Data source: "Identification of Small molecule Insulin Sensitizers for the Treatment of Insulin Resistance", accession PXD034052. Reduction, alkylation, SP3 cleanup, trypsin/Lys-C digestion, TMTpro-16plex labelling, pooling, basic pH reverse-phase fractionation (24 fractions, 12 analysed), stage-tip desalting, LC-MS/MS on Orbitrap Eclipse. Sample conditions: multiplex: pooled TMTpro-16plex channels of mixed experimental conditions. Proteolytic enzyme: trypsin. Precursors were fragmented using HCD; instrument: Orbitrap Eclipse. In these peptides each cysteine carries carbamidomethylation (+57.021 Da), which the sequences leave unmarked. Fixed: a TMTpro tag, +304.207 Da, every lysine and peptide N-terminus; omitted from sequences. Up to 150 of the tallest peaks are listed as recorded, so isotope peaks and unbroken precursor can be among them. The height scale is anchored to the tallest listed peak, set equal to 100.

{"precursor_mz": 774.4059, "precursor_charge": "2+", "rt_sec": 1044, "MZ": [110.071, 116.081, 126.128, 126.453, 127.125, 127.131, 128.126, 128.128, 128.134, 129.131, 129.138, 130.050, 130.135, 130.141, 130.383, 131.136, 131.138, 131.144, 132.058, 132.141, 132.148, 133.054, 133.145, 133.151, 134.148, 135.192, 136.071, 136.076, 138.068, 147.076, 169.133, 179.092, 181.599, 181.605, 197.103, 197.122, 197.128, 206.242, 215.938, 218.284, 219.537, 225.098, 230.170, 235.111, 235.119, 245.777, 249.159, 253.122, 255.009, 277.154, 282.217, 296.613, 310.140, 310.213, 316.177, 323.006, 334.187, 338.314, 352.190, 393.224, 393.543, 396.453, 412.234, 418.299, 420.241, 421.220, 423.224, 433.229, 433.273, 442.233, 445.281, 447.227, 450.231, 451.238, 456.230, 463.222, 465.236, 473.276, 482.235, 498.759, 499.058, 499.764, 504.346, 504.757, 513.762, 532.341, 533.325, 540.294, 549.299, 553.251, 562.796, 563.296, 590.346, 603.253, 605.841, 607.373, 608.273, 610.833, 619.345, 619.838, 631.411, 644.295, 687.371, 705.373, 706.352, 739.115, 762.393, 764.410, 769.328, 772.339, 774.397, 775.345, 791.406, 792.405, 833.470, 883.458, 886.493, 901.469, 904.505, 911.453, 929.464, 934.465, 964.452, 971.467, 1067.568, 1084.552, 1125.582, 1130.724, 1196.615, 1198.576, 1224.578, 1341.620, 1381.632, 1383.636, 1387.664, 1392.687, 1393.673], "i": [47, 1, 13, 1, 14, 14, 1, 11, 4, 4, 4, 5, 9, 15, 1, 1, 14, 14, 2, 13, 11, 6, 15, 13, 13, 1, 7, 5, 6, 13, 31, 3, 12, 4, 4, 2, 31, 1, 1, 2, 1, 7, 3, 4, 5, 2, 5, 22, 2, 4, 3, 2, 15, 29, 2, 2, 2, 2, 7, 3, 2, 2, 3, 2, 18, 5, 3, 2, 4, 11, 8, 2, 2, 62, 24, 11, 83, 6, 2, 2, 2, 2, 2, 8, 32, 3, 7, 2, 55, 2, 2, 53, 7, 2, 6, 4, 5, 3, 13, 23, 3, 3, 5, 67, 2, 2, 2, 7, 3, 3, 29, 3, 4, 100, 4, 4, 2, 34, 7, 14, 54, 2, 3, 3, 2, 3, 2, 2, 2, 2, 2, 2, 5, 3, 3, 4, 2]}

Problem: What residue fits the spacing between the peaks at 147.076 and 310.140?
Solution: A gap of 163.064 fits tyrosine (Y), residue mass 163.063.

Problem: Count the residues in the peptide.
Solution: 11 residues in total.

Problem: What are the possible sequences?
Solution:
1. DLGDSHPVLYQ	very strong, 99%

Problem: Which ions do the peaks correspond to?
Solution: 792.41 b5, 465.24 b6++, 705.37 b4, 929.46 b6, 563.30 b8++, 110.07 immonium H, 901.47 a6, 513.76 b7++, 169.13 int PV-CO, 197.13 int PV, 310.21 int PVL, 456.23 b6-H2O++, 619.84 b9++, 420.24 b1, 133.15 reporter, 310.14 y2, 130.14 reporter, 127.13 reporter, 127.13 reporter, 911.45 b6-H2O, 131.14 reporter, 131.14 reporter, 619.35 y5, 126.13 reporter, 132.14 reporter, 133.15 reporter, 147.08 y1, 134.15 reporter, 132.15 reporter, 128.13 reporter, 130.14 reporter, 504.76 b7-H2O++, 764.41 a5, 533.33 b2, 590.35 b3, 225.10 int SH, 473.28 int PVLY, 136.08 immonium Y, 421.22 int SHPV, 235.12 int HP, 249.16 int LY-CO, 129.13 reporter, 197.10 int SH-CO, 128.13 reporter, 129.14 reporter, 277.15 int LY, 423.22 y3, 610.83 b9-H2O++, 334.19 int HPV, 1125.58 b8, 131.14 reporter, 128.13 reporter